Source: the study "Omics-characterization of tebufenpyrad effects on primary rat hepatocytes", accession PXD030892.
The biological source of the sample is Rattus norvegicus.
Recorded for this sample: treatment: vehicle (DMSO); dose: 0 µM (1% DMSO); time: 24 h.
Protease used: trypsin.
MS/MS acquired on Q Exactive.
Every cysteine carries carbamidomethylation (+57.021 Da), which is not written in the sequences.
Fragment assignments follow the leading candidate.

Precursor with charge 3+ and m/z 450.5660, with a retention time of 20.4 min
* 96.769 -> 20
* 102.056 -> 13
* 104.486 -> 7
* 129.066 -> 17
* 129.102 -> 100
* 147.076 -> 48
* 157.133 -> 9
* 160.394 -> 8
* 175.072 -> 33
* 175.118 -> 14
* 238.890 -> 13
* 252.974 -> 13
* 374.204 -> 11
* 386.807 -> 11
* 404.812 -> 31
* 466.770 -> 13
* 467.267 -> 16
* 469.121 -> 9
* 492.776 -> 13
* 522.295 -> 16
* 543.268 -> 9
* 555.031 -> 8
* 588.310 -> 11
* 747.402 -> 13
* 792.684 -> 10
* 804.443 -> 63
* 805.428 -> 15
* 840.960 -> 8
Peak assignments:
y7: 804.443
a2: 147.076
b2: 175.072
int. GA: 129.066
y4: 522.295
y1: 175.118
y6: 747.402
y8(2+): 466.770
y11(2+): 588.310
y6(2+): 374.204
Assignment: SSDGAKGPQFISR
Posterior probability: 0.99
Runners-up: none
Modifications: none; Precursor error: +2.0 ppm; Explained intensity: 43%; Bond coverage: 6 of 12; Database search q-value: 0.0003